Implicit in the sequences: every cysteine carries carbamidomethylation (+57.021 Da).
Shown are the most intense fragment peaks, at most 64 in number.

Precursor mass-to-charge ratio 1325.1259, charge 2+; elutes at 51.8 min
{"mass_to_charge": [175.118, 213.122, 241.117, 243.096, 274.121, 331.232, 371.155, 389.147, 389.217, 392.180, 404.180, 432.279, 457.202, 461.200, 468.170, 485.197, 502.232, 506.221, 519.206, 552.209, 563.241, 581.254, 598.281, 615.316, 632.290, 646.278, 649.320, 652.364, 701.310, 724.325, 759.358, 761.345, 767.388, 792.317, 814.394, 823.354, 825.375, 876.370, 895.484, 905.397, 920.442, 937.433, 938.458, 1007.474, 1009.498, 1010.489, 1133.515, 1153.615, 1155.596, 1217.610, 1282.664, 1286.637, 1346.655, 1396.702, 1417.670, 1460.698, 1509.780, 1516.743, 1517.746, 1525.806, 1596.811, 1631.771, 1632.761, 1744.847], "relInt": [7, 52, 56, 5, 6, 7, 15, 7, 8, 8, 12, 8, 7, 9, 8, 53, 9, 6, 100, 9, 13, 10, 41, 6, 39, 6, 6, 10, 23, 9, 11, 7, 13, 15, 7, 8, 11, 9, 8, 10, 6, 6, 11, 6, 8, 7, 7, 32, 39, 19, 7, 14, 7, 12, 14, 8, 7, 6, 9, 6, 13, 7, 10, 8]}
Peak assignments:
331.232,y3 +LAK
432.279,y4 +T
652.364,y6 +GY
767.388,y7 +D
895.484,y8 +K
1155.596,y10 +PY
1286.637,y11 +M
1417.670,y12 +M
1516.743,y13 +V
1631.771,y14 +D
1744.847,y15 +L
241.117,b2 +(+26)-DV
404.180,b3 +Y
519.206,b4 +D
632.290,b5 +L
792.317,b6 +C
905.397,b7 +I
1133.515,b9 +LD
213.122,a2
274.121,internal LC
389.147,internal DLC
389.217,internal PYK
392.180,internal YDL
502.232,internal DLCI
552.209,internal YDLC
724.325,internal PYKDGY
1517.746,y13+i
1632.761,y14+i
Likeliest peptide: (+26)-DVYDLCILDVMMPYKDGYTLAK (90%)
Precursor mass error: -7.7 ppm
Cleavages seen: 16 of 21
Precursor neutral mass: 2648.237 Da
Residues the ladder does not order: D1-V2, P13-Y14, G17-Y18, L20-K22

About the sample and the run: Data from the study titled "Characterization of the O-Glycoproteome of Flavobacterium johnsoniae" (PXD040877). The sample analysed here came from Flavobacterium johnsoniae UW101. Sample details: strain: UW101; material: soluble fraction; extract: SDS-PAGE gel bands, trypsin digest. The digestion used trypsin. For these measurements the instrument was Orbitrap Fusion Lumos.